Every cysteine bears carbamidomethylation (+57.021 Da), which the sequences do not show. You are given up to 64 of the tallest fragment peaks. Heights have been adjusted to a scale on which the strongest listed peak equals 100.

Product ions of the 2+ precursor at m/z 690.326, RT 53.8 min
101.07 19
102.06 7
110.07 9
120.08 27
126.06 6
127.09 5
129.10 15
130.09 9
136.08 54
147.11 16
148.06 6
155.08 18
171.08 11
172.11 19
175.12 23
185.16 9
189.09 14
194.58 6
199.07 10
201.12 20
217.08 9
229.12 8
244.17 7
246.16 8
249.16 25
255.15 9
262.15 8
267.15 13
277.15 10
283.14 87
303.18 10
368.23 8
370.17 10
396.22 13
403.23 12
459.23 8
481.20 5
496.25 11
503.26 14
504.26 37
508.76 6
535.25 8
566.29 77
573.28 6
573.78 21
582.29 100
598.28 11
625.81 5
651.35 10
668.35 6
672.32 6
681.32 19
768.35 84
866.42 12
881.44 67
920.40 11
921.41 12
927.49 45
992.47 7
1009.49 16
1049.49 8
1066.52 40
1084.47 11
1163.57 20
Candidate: ESPGQLSDYRVE
Probability: 99%
Mods: none; Elemental formula: C58H90N16O23; Theoretical neutral mass: 1378.6365 Da; Matched intensity: 65%; Cleavages seen: 10 of 11; Source protein: Protein LEG1 homolog (LEG1, Q6P5S2); Organism: Homo sapiens; Neutral mass: 1378.637 Da
Ion assignments:
101.07 19 Imm-Q
102.06 7 a1
110.07 9 ?
120.08 27 ?
126.06 6 ?
127.09 5 int PG-CO
129.10 15 ?
130.09 9 ?
136.08 54 Imm-Y
147.11 16 ?
148.06 6 y1
155.08 18 int PG
171.08 11 ?
172.11 19 ?
175.12 23 ?
185.16 9 ?
189.09 14 a2
194.58 6 ?
199.07 10 b2-H2O
201.12 20 int LS
217.08 9 b2
229.12 8 y2-H2O
244.17 7 ?
246.16 8 ?
249.16 25 ?
255.15 9 ?
262.15 8 ?
267.15 13 ?
277.15 10 ?
283.14 87 int PGQ
303.18 10 ?
368.23 8 ?
370.17 10 int SPGQ
396.22 13 int PGQL
403.23 12 y3
459.23 8 ?
481.20 5 b5-H2O
496.25 11 y8-H2O++
503.26 14 ?
504.26 37 ?
508.76 6 ?
535.25 8 ?
566.29 77 y4
573.28 6 y10-H2O++
573.78 21 y10-NH3++
582.29 100 y10++
598.28 11 int PGQLSD
625.81 5 y11++
651.35 10 ?
668.35 6 ?
672.32 6 ?
681.32 19 y5
768.35 84 y6
866.42 12 ?
881.44 67 y7
920.40 11 ?
921.41 12 ?
927.49 45 ?
992.47 7 y8-NH3
1009.49 16 y8
1049.49 8 y9-NH3
1066.52 40 y9
1084.47 11 ?
1163.57 20 y10

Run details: Sample: Homo sapiens. Recorded for this sample: material: saliva; clinical group: healthy; fraction: 1. Fragmentation | HCD.